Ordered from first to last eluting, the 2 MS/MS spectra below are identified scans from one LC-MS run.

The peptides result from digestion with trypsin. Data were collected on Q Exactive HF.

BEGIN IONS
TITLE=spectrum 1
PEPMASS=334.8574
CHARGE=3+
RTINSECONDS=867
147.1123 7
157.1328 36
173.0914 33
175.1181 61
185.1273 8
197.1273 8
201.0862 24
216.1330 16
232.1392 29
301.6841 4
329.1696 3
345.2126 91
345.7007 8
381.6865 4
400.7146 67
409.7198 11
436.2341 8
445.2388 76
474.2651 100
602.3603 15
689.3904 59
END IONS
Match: ALESGLSLGR - probable, 85%; or another sequence or form - unlikely, 15%
Modifications: none
Annotation:
157.1328: a2
175.1181: y1
185.1273: b2
232.1392: y2
301.6841: y6++
400.7146: y8-H2O++
409.7198: y8++
602.3603: y6
689.3904: y7

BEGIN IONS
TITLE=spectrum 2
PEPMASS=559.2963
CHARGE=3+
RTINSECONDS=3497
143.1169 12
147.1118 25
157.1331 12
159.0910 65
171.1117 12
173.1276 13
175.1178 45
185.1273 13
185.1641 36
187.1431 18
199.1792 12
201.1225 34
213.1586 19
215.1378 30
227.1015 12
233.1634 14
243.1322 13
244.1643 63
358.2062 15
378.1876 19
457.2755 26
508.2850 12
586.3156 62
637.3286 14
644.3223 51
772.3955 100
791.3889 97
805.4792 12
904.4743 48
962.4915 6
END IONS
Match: KGITDEFLWEVNPK - confident, 99%
Modifications: none
Annotation:
143.1169: int GI-CO
147.1118: y1
159.0910: imm. W
171.1117: int GI
187.1431: int IT-CO
215.1378: int IT
244.1643: y2
358.2062: y3
378.1876: y6-NH3++
457.2755: y4
586.3156: y5
644.3223: b6
772.3955: y6
791.3889: b7
904.4743: b8